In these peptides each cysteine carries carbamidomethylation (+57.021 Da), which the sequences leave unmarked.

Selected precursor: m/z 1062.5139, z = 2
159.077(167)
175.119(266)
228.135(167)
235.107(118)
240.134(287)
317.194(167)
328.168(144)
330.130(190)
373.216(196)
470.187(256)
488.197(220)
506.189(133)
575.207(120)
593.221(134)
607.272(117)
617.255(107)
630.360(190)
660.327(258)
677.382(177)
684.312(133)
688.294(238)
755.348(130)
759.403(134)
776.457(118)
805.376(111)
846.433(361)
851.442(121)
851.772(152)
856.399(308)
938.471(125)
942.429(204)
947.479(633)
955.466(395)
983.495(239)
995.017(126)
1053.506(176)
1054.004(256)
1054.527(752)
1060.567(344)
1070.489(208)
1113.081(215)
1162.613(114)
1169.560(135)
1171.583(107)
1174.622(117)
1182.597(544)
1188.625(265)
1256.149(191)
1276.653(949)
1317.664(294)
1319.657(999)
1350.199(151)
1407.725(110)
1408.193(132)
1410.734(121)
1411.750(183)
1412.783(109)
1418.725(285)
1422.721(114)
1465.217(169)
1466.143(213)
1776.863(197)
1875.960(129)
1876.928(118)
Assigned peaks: none
Best hit: unknown
Neutral mass: 2123.013 Da

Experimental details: The protease here was trypsin. Instrument: Q Exactive HF-X (fragmentation by HCD).